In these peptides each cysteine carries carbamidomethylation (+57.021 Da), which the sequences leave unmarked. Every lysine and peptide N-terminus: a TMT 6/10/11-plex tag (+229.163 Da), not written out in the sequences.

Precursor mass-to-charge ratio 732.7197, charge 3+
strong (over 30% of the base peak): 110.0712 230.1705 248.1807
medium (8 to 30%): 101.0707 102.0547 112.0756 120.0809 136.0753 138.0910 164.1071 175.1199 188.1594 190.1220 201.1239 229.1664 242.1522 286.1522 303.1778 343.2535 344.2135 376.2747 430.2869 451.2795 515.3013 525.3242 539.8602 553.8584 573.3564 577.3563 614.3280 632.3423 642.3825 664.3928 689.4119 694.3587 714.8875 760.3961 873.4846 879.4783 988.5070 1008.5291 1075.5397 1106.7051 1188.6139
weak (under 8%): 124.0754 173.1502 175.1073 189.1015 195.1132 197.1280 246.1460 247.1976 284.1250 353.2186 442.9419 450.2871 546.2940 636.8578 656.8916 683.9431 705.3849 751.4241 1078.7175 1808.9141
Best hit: LSFSSQELSDLQSEIQR
Certainty: 0.99
Could also be: nothing close
PTMs: only the fixed ones; Elemental formula: C91[13C]4H155N24[15N]O34; Monoisotopic mass: 2195.1273 Da; Error: +4.5 ppm; Matched intensity: 41%; Bond coverage: 14 of 16; Protein: NFX1-type zinc finger-containing protein 1 (Znfx1, Q8R151); Location: 1738-1754
Fragment ions: 230.1705 intact tag | 120.0809 immonium F | 175.1199 y1+ | 664.3928 b4+ | 286.1522 y2-NH3+ | 577.3563 b3+ | 430.2869 b2+ | 873.4846 y7+ | 879.4783 b6+ | 101.0707 immonium Q | 760.3961 y6+ | 102.0547 immonium E | 614.3280 y5-H2O+ | 988.5070 y8+ | 1188.6139 y10+ | 1008.5291 b7+ | 1075.5397 y9+ | 343.2535 b1+ | 632.3423 y5+ | 303.1778 y2+ | 751.4241 b5+

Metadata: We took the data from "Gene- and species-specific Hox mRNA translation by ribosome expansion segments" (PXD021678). This sample is of Mus musculus origin. The protein sample was treated with trypsin for digestion. Instrument: LTQ Orbitrap Elite, HCD.